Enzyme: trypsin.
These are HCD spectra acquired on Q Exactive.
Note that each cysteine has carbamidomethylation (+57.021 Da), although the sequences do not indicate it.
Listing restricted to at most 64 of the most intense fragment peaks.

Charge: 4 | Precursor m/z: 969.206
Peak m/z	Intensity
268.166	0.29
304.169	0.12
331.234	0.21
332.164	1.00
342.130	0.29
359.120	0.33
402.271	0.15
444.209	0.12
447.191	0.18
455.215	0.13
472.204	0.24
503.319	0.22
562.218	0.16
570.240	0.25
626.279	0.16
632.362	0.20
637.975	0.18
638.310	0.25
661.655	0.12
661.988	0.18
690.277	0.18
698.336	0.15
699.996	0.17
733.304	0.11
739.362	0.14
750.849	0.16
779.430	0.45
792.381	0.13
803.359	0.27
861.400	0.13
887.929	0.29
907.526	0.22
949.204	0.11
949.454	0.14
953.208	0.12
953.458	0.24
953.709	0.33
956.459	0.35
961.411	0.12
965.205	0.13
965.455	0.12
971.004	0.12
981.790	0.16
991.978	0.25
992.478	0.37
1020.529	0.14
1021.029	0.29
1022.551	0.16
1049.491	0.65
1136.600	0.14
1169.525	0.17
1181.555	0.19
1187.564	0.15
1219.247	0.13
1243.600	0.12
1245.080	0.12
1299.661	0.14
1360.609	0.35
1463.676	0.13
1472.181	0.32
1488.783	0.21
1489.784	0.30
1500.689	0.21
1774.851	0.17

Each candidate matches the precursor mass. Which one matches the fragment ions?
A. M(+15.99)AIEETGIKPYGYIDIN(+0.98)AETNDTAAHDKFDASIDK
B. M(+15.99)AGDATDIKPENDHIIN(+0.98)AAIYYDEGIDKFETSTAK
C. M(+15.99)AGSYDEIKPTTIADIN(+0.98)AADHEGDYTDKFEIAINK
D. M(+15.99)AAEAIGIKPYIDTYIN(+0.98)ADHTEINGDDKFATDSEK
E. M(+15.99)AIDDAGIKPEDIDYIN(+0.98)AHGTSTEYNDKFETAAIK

The answer is M(+15.99)AIDDAGIKPEDIDYIN(+0.98)AHGTSTEYNDKFETAAIK, option E. A count of matched b and y ions gives 4 for A, 2 for B, 1 for C, 2 for D and 30 for E.

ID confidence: confident
Matched peaks:
* 268.166 = b3-CH4SO+
* 304.169 = a3+
* 331.234 = y3+
* 332.164 = b3+
* 342.130 = internal-PED
* 359.120 = internal-DDAG
* 402.271 = y4+
* 447.191 = b4+
* 455.215 = internal-PEDI
* 503.319 = y5+
* 562.218 = b5+
* 570.240 = internal-PEDID
* 626.279 = b7-CH4SO+
* 632.362 = y6+
* 637.975 = y17+++
* 638.310 = y17+++ 13C
* 661.655 = y18+++
* 661.988 = y18+++ 13C
* 690.277 = b7+
* 699.996 = y19+++
* 733.304 = internal-PEDIDY
* 739.362 = b8-CH4SO+
* 750.849 = b14++
* 779.430 = y7+
* 803.359 = b8+
* 887.929 = y16++
* 907.526 = y8+
* 953.208 = precursor-CH4SO++++
* 953.458 = precursor-CH4SO++++ 13C
* 953.709 = precursor-CH4SO++++ 13C2
* 956.459 = y17++
* 981.790 = y26+++
* 991.978 = y18++
* 992.478 = y18++ 13C
* 1022.551 = y9+
* 1049.491 = y19++
* 1136.600 = y10+
* 1181.555 = y32+++
* 1187.564 = y21++
* 1219.247 = y33+++
* 1245.080 = y22++
* 1299.661 = y11+
* 1360.609 = b25-H2O++
* 1463.676 = y26-NH3++
* 1472.181 = y26++
* 1500.689 = b14+
* 1774.851 = y16+